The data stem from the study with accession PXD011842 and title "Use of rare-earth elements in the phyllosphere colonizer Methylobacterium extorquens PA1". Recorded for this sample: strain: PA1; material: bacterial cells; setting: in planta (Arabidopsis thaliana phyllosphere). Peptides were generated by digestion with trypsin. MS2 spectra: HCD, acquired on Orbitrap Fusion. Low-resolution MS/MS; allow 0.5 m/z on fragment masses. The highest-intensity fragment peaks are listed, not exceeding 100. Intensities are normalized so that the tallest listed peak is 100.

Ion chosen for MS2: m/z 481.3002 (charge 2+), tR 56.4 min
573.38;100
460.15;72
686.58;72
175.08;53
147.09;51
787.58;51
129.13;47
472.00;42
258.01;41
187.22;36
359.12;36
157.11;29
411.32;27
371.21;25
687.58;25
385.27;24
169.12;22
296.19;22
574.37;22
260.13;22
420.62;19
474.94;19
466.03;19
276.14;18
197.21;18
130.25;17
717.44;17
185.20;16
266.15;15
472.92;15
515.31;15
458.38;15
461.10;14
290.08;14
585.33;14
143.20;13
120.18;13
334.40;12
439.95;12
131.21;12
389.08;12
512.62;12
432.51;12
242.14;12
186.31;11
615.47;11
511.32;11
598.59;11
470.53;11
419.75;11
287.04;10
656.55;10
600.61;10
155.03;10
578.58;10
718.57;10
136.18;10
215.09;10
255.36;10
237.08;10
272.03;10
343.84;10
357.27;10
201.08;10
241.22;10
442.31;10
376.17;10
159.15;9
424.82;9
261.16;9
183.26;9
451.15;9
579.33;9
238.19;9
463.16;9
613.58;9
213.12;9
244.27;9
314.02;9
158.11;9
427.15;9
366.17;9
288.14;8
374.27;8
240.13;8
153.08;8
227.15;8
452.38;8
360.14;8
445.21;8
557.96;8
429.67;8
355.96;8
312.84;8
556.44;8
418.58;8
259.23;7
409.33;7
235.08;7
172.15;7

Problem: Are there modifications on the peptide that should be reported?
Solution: Modifications to report: none.

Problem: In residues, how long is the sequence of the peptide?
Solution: It has 9 residues.

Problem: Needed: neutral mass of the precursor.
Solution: With 1.00728 as the proton mass, (m/z − 1.00728) × 2 = 960.586 Da.

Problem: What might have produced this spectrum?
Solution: SSTLLTVLK - 99%

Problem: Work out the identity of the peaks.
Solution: 129.13 y1-H2O, 147.09 y1 or a2, 157.11 b2-H2O, 175.08 b2, 242.14 y2-H2O, 258.01 b3-H2O, 260.13 y2, 276.14 b3, 359.12 y3, 360.14 y3 iso1, 371.21 b4-H2O, 389.08 b4, 460.15 y4, 461.10 y4 iso1, 472.00 p-H2O²⁺, 556.44 y5-NH3, 573.38 y5, 574.37 y5 iso1, 585.33 b6-H2O, 686.58 y6, 687.58 y6 iso1, 787.58 y7

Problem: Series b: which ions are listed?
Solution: b2, b3 and b4.

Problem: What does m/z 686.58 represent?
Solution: That's y6 at m/z 686.58, in other words the last 6 residues (LLTVLK), charge 1+.

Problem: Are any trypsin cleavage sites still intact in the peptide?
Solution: None.

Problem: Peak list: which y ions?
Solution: y2, y3, y4, y5, y6 and y7.